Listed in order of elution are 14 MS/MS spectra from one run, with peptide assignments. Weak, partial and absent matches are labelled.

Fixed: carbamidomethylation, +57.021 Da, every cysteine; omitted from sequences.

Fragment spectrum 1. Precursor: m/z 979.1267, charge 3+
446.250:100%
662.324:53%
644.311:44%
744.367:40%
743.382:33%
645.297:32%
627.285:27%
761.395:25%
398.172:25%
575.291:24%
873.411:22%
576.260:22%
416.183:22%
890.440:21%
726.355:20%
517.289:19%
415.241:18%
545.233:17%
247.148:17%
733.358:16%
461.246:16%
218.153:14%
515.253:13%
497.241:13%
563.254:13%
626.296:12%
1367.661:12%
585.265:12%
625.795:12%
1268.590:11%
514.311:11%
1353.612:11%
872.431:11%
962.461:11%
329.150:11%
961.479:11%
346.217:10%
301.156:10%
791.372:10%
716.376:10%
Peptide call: VNHSELDGSETVVSGASCTTNCLAPMAK (0.90)
Elemental formula: C118H195N35O46S3
Theoretical neutral mass: 2934.3158 Da
Peak annotations:
446.250:100% y4
662.324:53% ?
644.311:44% ?
744.367:40% ?
743.382:33% ?
645.297:32% ?
627.285:27% ?
761.395:25% ?
398.172:25% ?
575.291:24% ?
873.411:22% ?
576.260:22% b11-H2O^2
416.183:22% ?
890.440:21% ?
726.355:20% ?
517.289:19% y5
415.241:18% ?
545.233:17% ?
247.148:17% ?
733.358:16% ?
461.246:16% ?
218.153:14% y2
515.253:13% ?
497.241:13% ?
563.254:13% ?
626.296:12% b12-H2O^2 isotope
1367.661:12% b13
585.265:12% b11^2
625.795:12% b12-H2O^2
1268.590:11% b12
514.311:11% ?
1353.612:11% y12
872.431:11% ?
962.461:11% ?
329.150:11% ?
961.479:11% ?
346.217:10% ?
301.156:10% ?
791.372:10% ?
716.376:10% ?

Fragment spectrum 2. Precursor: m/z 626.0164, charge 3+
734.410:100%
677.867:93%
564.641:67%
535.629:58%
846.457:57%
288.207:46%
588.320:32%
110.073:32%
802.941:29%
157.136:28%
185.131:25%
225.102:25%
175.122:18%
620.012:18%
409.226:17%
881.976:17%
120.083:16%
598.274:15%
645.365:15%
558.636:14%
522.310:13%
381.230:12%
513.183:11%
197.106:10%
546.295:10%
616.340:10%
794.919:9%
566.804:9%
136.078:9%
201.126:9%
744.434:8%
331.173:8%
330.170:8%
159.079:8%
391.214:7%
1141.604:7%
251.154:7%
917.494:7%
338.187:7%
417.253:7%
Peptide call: LASHLGRPNGEVVEELR (0.99)
Elemental formula: C80H134N26O26
Theoretical neutral mass: 1874.9963 Da
Peak annotations:
734.410:100% y13^2
677.867:93% y12^2
564.641:67% y15^3
535.629:58% y14^3
846.457:57% y15^2
288.207:46% y2
588.320:32% y16^3
110.073:32% imm H
802.941:29% y14^2
157.136:28% a2
185.131:25% b2
225.102:25% int. SH
175.122:18% y1
620.012:18% prec-H2O^3
409.226:17% b4
881.976:17% y16^2
120.083:16% ?
598.274:15% ?
645.365:15% y5
558.636:14% ?
522.310:13% b5
381.230:12% a4
513.183:11% ?
197.106:10% int. SH-CO
546.295:10% y4
616.340:10% b12^2
794.919:9% b15^2
566.804:9% b11^2
136.078:9% ?
201.126:9% ?
744.434:8% y6
331.173:8% ?
330.170:8% ?
159.079:8% int. AS
391.214:7% b4-H2O
1141.604:7% y10
251.154:7% int. HL
917.494:7% ?
338.187:7% int. SHL
417.253:7% y3

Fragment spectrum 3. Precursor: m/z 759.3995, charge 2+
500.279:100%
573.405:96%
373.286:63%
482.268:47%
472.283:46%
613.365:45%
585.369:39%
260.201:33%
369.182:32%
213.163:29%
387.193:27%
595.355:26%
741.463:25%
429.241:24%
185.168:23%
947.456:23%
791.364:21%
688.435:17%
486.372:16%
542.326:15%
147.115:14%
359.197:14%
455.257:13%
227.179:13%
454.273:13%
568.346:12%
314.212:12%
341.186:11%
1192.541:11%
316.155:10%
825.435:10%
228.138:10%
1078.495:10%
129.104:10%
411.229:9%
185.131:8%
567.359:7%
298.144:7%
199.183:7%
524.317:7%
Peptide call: IVINMGVGDATS(+27.99)NAK (0.25) or IVINMGVGDAT(+27.99)SNAK (0.10)
Peak annotations (best match):
500.279:100% ?
573.405:96% ?
373.286:63% ?
482.268:47% ?
472.283:46% ?
613.365:45% ?
585.369:39% ?
260.201:33% ?
369.182:32% ?
213.163:29% b2
387.193:27% ?
595.355:26% ?
741.463:25% ?
429.241:24% ?
185.168:23% a2
947.456:23% y10
791.364:21% y8
688.435:17% ?
486.372:16% ?
542.326:15% ?
147.115:14% y1
359.197:14% ?
455.257:13% ?
227.179:13% ?
454.273:13% ?
568.346:12% ?
314.212:12% ?
341.186:11% ?
1192.541:11% y12
316.155:10% ?
825.435:10% ?
228.138:10% ?
1078.495:10% y11
129.104:10% y1-H2O
411.229:9% ?
185.131:8% ?
567.359:7% ?
298.144:7% ?
199.183:7% ?
524.317:7% ?

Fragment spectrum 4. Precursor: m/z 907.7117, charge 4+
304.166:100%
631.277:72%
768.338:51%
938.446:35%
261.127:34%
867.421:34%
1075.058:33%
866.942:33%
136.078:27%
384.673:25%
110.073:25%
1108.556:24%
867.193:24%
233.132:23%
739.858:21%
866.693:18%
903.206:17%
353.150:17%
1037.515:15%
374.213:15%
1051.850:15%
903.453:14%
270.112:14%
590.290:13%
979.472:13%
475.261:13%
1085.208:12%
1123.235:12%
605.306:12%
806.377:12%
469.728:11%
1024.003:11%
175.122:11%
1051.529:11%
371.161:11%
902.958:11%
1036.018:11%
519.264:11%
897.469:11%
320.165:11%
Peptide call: YPLTDGSGFLEVATTRPETIPGDTAVAVHPDDER with an M+1 precursor (0.90)
Elemental formula: C158H244N42O56
Theoretical neutral mass: 3625.7536 Da
Peak annotations:
304.166:100% y2
631.277:72% y5
768.338:51% y6
938.446:35% y8
261.127:34% b2
867.421:34% ?
1075.058:33% b20^2
866.942:33% y33^4 isotope
136.078:27% imm Y
384.673:25% y6^2
110.073:25% imm H
1108.556:24% y10
867.193:24% y33^4 2nd isotope
233.132:23% a2
739.858:21% y14^2
866.693:18% y33^4
903.206:17% prec-NH3^4
353.150:17% ?
1037.515:15% y9
374.213:15% b3
1051.850:15% ?
903.453:14% prec-NH3^4 isotope
270.112:14% int. PGD
590.290:13% b5
979.472:13% ?
475.261:13% b4
1085.208:12% y31^3
1123.235:12% ?
605.306:12% y11^2
806.377:12% ?
469.728:11% y8^2
1024.003:11% ?
175.122:11% y1
1051.529:11% b10
371.161:11% int. PGDT
902.958:11% prec-H2O^4
1036.018:11% ?
519.264:11% y9^2
897.469:11% ?
320.165:11% ?

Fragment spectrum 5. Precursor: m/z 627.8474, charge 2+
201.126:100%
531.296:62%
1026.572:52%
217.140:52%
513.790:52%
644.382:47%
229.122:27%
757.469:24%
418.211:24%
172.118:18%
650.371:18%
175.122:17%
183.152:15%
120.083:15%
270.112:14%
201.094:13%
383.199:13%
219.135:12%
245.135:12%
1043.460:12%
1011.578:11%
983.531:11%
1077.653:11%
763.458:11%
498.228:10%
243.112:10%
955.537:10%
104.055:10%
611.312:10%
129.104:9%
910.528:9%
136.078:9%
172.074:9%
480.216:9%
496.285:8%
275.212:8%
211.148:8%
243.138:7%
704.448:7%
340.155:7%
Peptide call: DLATD(-18.01)LIINER (0.60) or DLAT(-18.01)DLIINER (0.30)
Peak annotations (best match):
201.126:100% a2
531.296:62% y4
1026.572:52% y9
217.140:52% ?
513.790:52% y9^2
644.382:47% y5
229.122:27% b2
757.469:24% y6
418.211:24% y3
172.118:18% ?
650.371:18% ?
175.122:17% y1
183.152:15% ?
120.083:15% ?
270.112:14% int. ATD(-18.01)
201.094:13% ?
383.199:13% b4-H2O
219.135:12% ?
245.135:12% ?
1043.460:12% ?
1011.578:11% ?
983.531:11% ?
1077.653:11% ?
763.458:11% ?
498.228:10% b5
243.112:10% ?
955.537:10% y8
104.055:10% ?
611.312:10% b6
129.104:9% ?
910.528:9% ?
136.078:9% ?
172.074:9% ?
480.216:9% b5-H2O
496.285:8% ?
275.212:8% ?
211.148:8% ?
243.138:7% ?
704.448:7% ?
340.155:7% ?

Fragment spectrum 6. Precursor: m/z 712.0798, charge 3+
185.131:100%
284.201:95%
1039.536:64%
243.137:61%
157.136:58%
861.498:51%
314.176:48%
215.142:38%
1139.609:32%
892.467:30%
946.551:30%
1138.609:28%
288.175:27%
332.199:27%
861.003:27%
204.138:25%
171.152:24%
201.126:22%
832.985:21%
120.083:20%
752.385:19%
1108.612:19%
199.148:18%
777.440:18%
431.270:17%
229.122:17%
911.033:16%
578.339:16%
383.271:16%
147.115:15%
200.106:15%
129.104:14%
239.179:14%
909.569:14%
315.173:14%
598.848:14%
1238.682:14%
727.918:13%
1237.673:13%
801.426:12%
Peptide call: LEAVGPILQGLNKPVN(+0.98)DLSR (0.80)
Peak annotations:
185.131:100% ?
284.201:95% ?
1039.536:64% ?
243.137:61% b2
157.136:58% ?
861.498:51% y16^2
314.176:48% b3
215.142:38% a2
1139.609:32% ?
892.467:30% ?
946.551:30% y18^2
1138.609:28% ?
288.175:27% ?
332.199:27% ?
861.003:27% ?
204.138:25% ?
171.152:24% ?
201.126:22% ?
832.985:21% y15^2
120.083:20% ?
752.385:19% ?
1108.612:19% ?
199.148:18% ?
777.440:18% ?
431.270:17% ?
229.122:17% ?
911.033:16% y17^2
578.339:16% ?
383.271:16% ?
147.115:15% ?
200.106:15% ?
129.104:14% ?
239.179:14% ?
909.569:14% ?
315.173:14% ?
598.848:14% ?
1238.682:14% ?
727.918:13% y13^2
1237.673:13% ?
801.426:12% y7

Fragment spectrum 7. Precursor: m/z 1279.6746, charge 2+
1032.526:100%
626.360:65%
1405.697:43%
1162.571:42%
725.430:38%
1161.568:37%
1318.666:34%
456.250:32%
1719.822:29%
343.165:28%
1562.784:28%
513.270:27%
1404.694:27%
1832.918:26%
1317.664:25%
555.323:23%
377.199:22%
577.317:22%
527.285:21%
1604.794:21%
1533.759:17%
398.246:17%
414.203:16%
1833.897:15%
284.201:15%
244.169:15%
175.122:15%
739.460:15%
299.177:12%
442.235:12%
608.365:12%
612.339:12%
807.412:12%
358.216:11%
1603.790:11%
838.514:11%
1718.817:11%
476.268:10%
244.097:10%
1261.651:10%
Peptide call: VALIATGLGEAPTAVNNAM(+15.99)NYINPK (0.45)
Peak annotations:
1032.526:100% ?
626.360:65% ?
1405.697:43% ?
1162.571:42% ?
725.430:38% ?
1161.568:37% ?
1318.666:34% ?
456.250:32% ?
1719.822:29% ?
343.165:28% ?
1562.784:28% y14
513.270:27% ?
1404.694:27% ?
1832.918:26% ?
1317.664:25% ?
555.323:23% ?
377.199:22% ?
577.317:22% ?
527.285:21% ?
1604.794:21% ?
1533.759:17% ?
398.246:17% ?
414.203:16% ?
1833.897:15% ?
284.201:15% b3
244.169:15% y2
175.122:15% ?
739.460:15% b8
299.177:12% ?
442.235:12% ?
608.365:12% b7-H2O
612.339:12% ?
807.412:12% ?
358.216:11% ?
1603.790:11% ?
838.514:11% ?
1718.817:11% ?
476.268:10% ?
244.097:10% ?
1261.651:10% ?

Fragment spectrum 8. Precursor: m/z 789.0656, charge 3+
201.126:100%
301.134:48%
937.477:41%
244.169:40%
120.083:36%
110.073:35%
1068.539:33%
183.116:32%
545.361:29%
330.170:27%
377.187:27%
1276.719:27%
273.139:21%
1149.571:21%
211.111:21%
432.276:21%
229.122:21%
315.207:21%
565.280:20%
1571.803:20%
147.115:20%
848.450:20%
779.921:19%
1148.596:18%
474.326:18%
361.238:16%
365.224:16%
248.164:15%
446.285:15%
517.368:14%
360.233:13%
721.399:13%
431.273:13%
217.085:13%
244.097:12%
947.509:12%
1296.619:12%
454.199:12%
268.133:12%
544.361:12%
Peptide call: EVGADAIHPGYGFLSENLEFAK with an M+1 precursor (0.90)
Elemental formula: C108H158N26O34
Theoretical neutral mass: 2363.1434 Da
Peak annotations:
201.126:100% a2
301.134:48% ?
937.477:41% y8
244.169:40% ?
120.083:36% imm F
110.073:35% imm H
1068.539:33% y20^2
183.116:32% y3^2
545.361:29% ?
330.170:27% int. LSE
377.187:27% ?
1276.719:27% ?
273.139:21% ?
1149.571:21% ?
211.111:21% b2-H2O
432.276:21% ?
229.122:21% b2
315.207:21% ?
565.280:20% ?
1571.803:20% y14
147.115:20% y1
848.450:20% ?
779.921:19% ?
1148.596:18% ?
474.326:18% ?
361.238:16% ?
365.224:16% y3
248.164:15% ?
446.285:15% ?
517.368:14% ?
360.233:13% ?
721.399:13% y6
431.273:13% ?
217.085:13% int. SE
244.097:12% int. EN
947.509:12% ?
1296.619:12% b13-H2O
454.199:12% b5-H2O
268.133:12% b3-H2O
544.361:12% ?

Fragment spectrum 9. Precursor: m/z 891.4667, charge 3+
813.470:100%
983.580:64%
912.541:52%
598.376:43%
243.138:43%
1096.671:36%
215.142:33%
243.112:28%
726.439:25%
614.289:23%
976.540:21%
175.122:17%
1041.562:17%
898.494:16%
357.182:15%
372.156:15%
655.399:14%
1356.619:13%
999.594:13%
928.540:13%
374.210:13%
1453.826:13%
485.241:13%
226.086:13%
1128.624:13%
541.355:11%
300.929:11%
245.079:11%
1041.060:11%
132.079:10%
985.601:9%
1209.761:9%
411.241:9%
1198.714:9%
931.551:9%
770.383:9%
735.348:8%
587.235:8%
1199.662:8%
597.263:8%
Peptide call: IENQEGVDN(+0.98)IDEILKISDGLMVAR (0.60) or IENQEGVDNIDEILKISDGLMVAR with an M+1 precursor (0.15)
Peak annotations (best match):
813.470:100% ?
983.580:64% ?
912.541:52% ?
598.376:43% ?
243.138:43% b2
1096.671:36% ?
215.142:33% a2
243.112:28% ?
726.439:25% ?
614.289:23% b5
976.540:21% ?
175.122:17% y1
1041.562:17% ?
898.494:16% ?
357.182:15% b3
372.156:15% ?
655.399:14% ?
1356.619:13% ?
999.594:13% ?
928.540:13% ?
374.210:13% ?
1453.826:13% ?
485.241:13% b4
226.086:13% ?
1128.624:13% ?
541.355:11% ?
300.929:11% ?
245.079:11% ?
1041.060:11% ?
132.079:10% ?
985.601:9% ?
1209.761:9% ?
411.241:9% ?
1198.714:9% ?
931.551:9% ?
770.383:9% b7
735.348:8% ?
587.235:8% ?
1199.662:8% ?
597.263:8% b5-NH3

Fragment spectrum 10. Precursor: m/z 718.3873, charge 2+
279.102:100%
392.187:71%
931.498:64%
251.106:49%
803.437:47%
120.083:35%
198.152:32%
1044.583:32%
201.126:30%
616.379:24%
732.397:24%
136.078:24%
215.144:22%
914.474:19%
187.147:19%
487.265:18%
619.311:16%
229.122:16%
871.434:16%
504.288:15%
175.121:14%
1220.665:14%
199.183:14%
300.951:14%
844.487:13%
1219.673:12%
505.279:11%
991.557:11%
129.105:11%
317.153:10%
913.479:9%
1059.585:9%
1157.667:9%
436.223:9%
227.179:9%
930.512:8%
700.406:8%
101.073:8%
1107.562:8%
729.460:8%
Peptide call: DYLIQALN(+0.98)EVTR (0.95)
Elemental formula: C63H102N16O22
Theoretical neutral mass: 1434.7355 Da
Peak annotations:
279.102:100% b2
392.187:71% b3
931.498:64% y8
251.106:49% a2
803.437:47% y7
120.083:35% ?
198.152:32% ?
1044.583:32% y9
201.126:30% int. VT
616.379:24% ?
732.397:24% y6
136.078:24% imm Y
215.144:22% ?
914.474:19% b8-H2O
187.147:19% ?
487.265:18% b4-H2O
619.311:16% y5
229.122:16% int. LN(+0.98)
871.434:16% ?
504.288:15% y4
175.121:14% y1
1220.665:14% ?
199.183:14% int. LI-CO
300.951:14% ?
844.487:13% ?
1219.673:12% ?
505.279:11% ?
991.557:11% ?
129.105:11% ?
317.153:10% ?
913.479:9% y8-H2O
1059.585:9% ?
1157.667:9% y10
436.223:9% ?
227.179:9% int. LI
930.512:8% ?
700.406:8% ?
101.073:8% imm Q
1107.562:8% ?
729.460:8% ?

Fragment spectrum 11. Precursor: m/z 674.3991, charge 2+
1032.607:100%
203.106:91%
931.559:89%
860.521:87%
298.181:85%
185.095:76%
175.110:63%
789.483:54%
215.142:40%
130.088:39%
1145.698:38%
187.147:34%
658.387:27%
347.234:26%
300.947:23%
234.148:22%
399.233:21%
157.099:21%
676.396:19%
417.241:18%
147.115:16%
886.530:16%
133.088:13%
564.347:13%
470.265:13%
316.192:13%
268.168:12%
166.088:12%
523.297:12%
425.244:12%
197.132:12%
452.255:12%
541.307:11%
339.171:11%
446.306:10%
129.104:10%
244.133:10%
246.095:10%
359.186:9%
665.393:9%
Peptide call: TTLTAAIT(+27.99)TVLSK (0.45) or TTLTAAITT(+27.99)VLSK (0.45)
Peak annotations (best match):
1032.607:100% y10
203.106:91% b2
931.559:89% y9
860.521:87% y8
298.181:85% b3-H2O
185.095:76% b2-H2O
175.110:63% a2
789.483:54% y7
215.142:40% int. TL
130.088:39% y1-NH3
1145.698:38% y11
187.147:34% int. TL-CO
658.387:27% y6-H2O
347.234:26% y3
300.947:23% ?
234.148:22% y2
399.233:21% b4-H2O
157.099:21% ?
676.396:19% y6
417.241:18% b4
147.115:16% y1
886.530:16% ?
133.088:13% ?
564.347:13% y11-H2O^2
470.265:13% b5-H2O
316.192:13% b3
268.168:12% ?
166.088:12% ?
523.297:12% ?
425.244:12% ?
197.132:12% int. TL-H2O
452.255:12% ?
541.307:11% b6-H2O
339.171:11% ?
446.306:10% y4
129.104:10% y1-H2O
244.133:10% int. TAA
246.095:10% ?
359.186:9% ?
665.393:9% prec-H2O^2

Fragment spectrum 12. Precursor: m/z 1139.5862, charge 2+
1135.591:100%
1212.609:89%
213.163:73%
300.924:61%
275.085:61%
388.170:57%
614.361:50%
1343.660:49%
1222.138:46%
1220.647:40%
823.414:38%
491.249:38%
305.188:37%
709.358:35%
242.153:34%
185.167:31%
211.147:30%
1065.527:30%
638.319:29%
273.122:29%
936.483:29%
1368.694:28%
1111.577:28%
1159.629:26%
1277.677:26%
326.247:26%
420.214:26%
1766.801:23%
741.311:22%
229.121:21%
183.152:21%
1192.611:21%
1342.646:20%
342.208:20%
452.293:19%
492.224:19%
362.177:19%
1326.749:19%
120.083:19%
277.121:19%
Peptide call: LVIWN(-17.03)GPM(+15.99)GVFELNAFADGTK (0.70)
Peak annotations:
1135.591:100% ?
1212.609:89% y11
213.163:73% b2
300.924:61% ?
275.085:61% ?
388.170:57% ?
614.361:50% ?
1343.660:49% ?
1222.138:46% ?
1220.647:40% ?
823.414:38% y8
491.249:38% y5
305.188:37% y3
709.358:35% y7
242.153:34% ?
185.167:31% a2
211.147:30% ?
1065.527:30% y10
638.319:29% y6
273.122:29% ?
936.483:29% y9
1368.694:28% y13
1111.577:28% ?
1159.629:26% ?
1277.677:26% ?
326.247:26% b3
420.214:26% y4
1766.801:23% y17
741.311:22% ?
229.121:21% ?
183.152:21% ?
1192.611:21% ?
1342.646:20% b12
342.208:20% ?
452.293:19% ?
492.224:19% ?
362.177:19% ?
1326.749:19% ?
120.083:19% imm F
277.121:19% ?

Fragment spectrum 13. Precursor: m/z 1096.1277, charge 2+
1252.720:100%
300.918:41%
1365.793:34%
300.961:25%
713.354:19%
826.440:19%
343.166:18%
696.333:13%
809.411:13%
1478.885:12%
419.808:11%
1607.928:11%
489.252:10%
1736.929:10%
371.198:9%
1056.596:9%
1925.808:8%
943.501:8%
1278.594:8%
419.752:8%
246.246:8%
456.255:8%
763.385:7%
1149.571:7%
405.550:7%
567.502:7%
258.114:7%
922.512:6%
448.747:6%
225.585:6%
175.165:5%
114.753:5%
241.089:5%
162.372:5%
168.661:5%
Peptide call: IN(+0.98)NIQEILPVLQQVVEQGR (0.55) or INN(+0.98)IQEILPVLQQVVEQGR (0.35)
Peak annotations (best match):
1252.720:100% y11
300.918:41% ?
1365.793:34% y12
300.961:25% ?
713.354:19% b6
826.440:19% b7
343.166:18% b3
696.333:13% b6-NH3
809.411:13% b7-NH3
1478.885:12% y13
419.808:11% ?
1607.928:11% y14
489.252:10% y4
1736.929:10% ?
371.198:9% int. IQE
1056.596:9% y9
1925.808:8% ?
943.501:8% y8
1278.594:8% ?
419.752:8% ?
246.246:8% ?
456.255:8% b4
763.385:7% ?
1149.571:7% ?
405.550:7% ?
567.502:7% ?
258.114:7% ?
922.512:6% b8-NH3
448.747:6% ?
225.585:6% ?
175.165:5% ?
114.753:5% ?
241.089:5% ?
162.372:5% ?
168.661:5% ?

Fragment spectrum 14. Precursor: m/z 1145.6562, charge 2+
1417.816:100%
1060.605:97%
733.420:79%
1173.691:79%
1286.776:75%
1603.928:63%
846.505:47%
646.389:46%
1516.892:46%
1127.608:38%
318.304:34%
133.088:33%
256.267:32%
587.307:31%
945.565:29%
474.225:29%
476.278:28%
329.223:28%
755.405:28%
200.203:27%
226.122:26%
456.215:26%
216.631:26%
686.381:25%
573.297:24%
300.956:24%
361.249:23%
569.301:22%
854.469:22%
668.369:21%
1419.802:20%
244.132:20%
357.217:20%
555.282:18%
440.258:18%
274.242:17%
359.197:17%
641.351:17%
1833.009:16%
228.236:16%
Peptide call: VSGLTDLSVMLLDVLSGLDTLK with an M+1 precursor (0.99)
Elemental formula: C101H177N23O34S
Theoretical neutral mass: 2288.2549 Da
Peak annotations:
1417.816:100% y13
1060.605:97% y10
733.420:79% y7
1173.691:79% y11
1286.776:75% y12
1603.928:63% y15
846.505:47% y8
646.389:46% y6
1516.892:46% y14
1127.608:38% ?
318.304:34% ?
133.088:33% ?
256.267:32% ?
587.307:31% ?
945.565:29% ?
474.225:29% ?
476.278:28% y4
329.223:28% a4
755.405:28% b8-H2O
200.203:27% ?
226.122:26% b3-H2O
456.215:26% ?
216.631:26% ?
686.381:25% b7
573.297:24% b6
300.956:24% ?
361.249:23% y3
569.301:22% ?
854.469:22% b9-H2O
668.369:21% b7-H2O
1419.802:20% ?
244.132:20% b3
357.217:20% b4
555.282:18% b6-H2O
440.258:18% b5-H2O
274.242:17% ?
359.197:17% int. SGLT
641.351:17% ?
1833.009:16% ?
228.236:16% ?

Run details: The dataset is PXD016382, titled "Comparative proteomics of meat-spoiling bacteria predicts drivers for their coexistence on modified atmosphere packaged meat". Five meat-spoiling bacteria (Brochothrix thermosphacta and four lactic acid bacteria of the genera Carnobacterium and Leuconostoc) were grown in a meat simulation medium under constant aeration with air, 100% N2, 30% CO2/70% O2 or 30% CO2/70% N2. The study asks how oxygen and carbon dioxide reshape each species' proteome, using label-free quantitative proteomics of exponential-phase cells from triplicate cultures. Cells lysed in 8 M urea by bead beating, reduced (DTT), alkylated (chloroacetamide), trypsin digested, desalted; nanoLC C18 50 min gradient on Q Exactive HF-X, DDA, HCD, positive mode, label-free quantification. The digest was prepared with trypsin. Spectra were acquired by HCD fragmentation; the instrument was Q Exactive HF-X.